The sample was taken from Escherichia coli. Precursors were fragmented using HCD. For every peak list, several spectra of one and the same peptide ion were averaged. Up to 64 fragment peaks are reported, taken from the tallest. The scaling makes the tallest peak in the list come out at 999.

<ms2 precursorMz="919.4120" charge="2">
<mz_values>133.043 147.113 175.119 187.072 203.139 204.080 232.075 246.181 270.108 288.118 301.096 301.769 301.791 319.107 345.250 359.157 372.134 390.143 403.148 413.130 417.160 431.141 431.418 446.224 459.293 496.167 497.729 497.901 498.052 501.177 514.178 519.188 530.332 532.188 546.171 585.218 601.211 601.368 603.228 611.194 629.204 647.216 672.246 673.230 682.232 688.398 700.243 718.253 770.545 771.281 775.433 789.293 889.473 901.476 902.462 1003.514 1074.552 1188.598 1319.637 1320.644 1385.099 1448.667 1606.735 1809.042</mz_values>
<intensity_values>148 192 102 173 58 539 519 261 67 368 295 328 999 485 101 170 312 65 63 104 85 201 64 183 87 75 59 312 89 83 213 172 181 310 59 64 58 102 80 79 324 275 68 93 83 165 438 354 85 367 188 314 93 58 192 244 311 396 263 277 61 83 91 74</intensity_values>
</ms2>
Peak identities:
147.113 → y1
246.181 → y2
345.250 → y3
459.293 → y4
530.332 → y5
601.368 → y6
688.398 → y7
775.433 → y8
889.473 → y9
1003.514 → y10
1074.552 → y11
1188.598 → y12
1319.637 → y13
1448.667 → y14
1606.735 → y16
232.075 → b2
319.107 → b3
390.143 → b4
519.188 → b5
301.096 → b3-H2O
372.134 → b4-H2O
501.177 → b5-H2O
133.043 → a1
204.080 → a2
270.108 → SAE-H2O internal
288.118 → SAE internal
359.157 → ASAE internal
1320.644 → y13 M+1
Leading candidate: C[+57.0215]ASAEMNANNSSAANVVK
Estimated confidence: near certain
Not ruled out: none close
Modified residues: carbamidomethylation on C1 | Monoisotopic mass: 1836.8094 Da | Explained intensity: 49% | Backbone bonds with an ion: 16 of 17 | From protein: 6-phospho-beta-glucosidase AscB (ascB, P24240) | Residues: 315-332 | Species: Escherichia coli | Order taken from the database: C1-A2